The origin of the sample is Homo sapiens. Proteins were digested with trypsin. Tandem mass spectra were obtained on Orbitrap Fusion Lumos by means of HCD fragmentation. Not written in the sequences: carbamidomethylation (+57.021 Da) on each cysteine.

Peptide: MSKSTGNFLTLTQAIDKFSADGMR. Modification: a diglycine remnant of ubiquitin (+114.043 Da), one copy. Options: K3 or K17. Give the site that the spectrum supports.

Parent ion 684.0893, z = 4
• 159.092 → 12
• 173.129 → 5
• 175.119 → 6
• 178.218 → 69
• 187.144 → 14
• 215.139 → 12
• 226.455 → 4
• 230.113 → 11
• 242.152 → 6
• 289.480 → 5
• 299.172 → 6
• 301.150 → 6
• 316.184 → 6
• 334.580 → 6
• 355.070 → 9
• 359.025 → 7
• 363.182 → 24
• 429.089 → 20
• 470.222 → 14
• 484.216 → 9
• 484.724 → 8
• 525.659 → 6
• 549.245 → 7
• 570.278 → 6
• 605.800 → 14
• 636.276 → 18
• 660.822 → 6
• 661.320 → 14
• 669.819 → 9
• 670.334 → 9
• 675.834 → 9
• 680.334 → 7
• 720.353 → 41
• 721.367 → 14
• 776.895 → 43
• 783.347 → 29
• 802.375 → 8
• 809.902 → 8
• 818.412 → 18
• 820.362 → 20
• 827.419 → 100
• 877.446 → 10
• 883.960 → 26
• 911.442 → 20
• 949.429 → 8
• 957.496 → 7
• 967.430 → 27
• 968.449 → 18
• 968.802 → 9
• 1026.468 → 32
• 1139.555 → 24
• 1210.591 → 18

Putting the modification on K3 matches y13 2+ at 720.353, y14 2+ at 776.895 and y15 2+ at 827.419; putting it on K17 does not. K3 is the modified position, so the peptide reads MSK(+114.04)STGNFLTLTQAIDKFSADGMR.

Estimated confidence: high
Peak identities: 175.119 y1, 187.144 LT-CO internal, 215.139 LT internal, 230.113 TQ internal, 301.150 TQA internal, 363.182 y3, 484.216 b8 2+, 549.245 y5, 570.278 y10 2+, 605.800 y11 2+, 636.276 y6, 660.822 y12-H2O 2+, 661.320 y12-NH3 2+, 720.353 y13 2+, 776.895 y14 2+, 783.347 y7, 818.412 y15-H2O 2+, 820.362 b7, 827.419 y15 2+, 883.960 y16 2+, 911.442 y8, 949.429 b8-H2O, 957.496 y17 2+, 967.430 b8, 1026.468 y9, 1139.555 y10, 1210.591 y11